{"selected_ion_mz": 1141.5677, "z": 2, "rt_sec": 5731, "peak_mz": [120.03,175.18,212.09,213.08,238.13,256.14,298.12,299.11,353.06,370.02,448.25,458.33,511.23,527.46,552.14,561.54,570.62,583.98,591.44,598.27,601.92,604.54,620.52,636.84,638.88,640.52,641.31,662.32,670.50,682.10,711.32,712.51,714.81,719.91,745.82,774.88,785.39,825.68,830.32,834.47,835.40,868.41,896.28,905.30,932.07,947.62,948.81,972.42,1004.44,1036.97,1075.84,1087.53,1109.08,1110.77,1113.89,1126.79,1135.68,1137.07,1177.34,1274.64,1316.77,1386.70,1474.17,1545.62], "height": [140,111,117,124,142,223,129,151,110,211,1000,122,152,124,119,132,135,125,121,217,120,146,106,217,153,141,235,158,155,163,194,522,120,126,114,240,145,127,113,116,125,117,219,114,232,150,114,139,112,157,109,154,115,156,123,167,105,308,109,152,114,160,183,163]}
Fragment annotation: 448.25 -> y4, 712.51 -> b8, 641.31 -> b7, 896.28 -> b10, 636.84 -> y12++, 370.02 -> b4, 1386.70 -> y13, 662.32 -> y6, 299.11 -> b3, 825.68 -> b9, 552.14 -> b6-H2O, 868.41 -> a10, 834.47 -> y8, 175.18 -> y1
Proposed peptide: (carb)-ASPASLAALANTSYSTATISADR, probability 0.90
Modifications: carbamylation on the N-terminus; Elemental formula: C95H156N28O37; Theoretical neutral mass: 2281.1186 Da; Mass error: +1.0 ppm; Bonds covered: 11 of 22; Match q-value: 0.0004; Observed mass: 2281.121 Da

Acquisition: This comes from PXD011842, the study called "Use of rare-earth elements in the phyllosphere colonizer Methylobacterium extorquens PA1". In terms of species, the sample is from Methylorubrum extorquens PA1. Conditions of this sample: strain: PA1; material: bacterial cells. enzyme=trypsin. Run on Orbitrap Fusion, fragmented with HCD. Fragment masses are of low resolution, good to about 0.5 m/z.